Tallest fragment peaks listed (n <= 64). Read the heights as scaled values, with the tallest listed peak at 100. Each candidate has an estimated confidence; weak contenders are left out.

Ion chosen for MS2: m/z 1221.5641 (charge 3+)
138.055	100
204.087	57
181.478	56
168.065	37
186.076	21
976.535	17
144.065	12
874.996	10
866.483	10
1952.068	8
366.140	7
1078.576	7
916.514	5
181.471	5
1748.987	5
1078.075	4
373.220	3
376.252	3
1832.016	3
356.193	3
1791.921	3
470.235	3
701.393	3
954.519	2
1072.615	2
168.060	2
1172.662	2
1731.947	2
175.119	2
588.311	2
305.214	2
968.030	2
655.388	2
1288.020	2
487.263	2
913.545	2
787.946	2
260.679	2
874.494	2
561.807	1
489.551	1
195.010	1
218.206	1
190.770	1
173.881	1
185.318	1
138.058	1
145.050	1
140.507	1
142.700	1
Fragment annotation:
* 175.119 = y1 +R
* 373.220 = y3 +PT
* 487.263 = y4 +N
* 588.311 = y5 +T
* 701.393 = y6 +I
* 913.545 = y8 +LV
* 1172.662 = y11 +TGT
* 376.252 = b1 +[TMTpro]-A
* 356.193 = y3-17
* 470.235 = y4-17
* 138.055 = HexNAc fragment oxonium
* 144.065 = HexNAc fragment oxonium
* 168.065 = HexNAc-2H2O oxonium
* 186.076 = HexNAc-H2O oxonium
* 204.087 = HexNAc oxonium
* 366.140 = HexHexNAc oxonium
* 874.996 = Y0^2
* 976.535 = Y1^2
* 1078.075 = Y2^2
* 1748.987 = Y0
* 1952.068 = Y1
* 305.214 = tag ion
* 1078.576 = Y2^2 13C
Suggested sequence: [TMTpro]-ANSTGTLVITNPTR, glycosylated (about 1914 Da of glycan, composition uncertain)
Posterior probability: 0.90

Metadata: The study covers Homo sapiens and Mus musculus. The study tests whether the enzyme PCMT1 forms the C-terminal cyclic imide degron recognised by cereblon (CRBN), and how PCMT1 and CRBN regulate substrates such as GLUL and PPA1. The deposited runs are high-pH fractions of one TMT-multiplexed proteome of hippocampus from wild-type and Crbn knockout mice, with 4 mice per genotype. Experimental condition: run type: fraction series; material: hippocampus; tmt channels: wild type and Crbn knockout mice (4 each); fraction: 7. Protease for the digest: trypsin. The spectra come from Orbitrap Eclipse, and fragmentation was by HCD.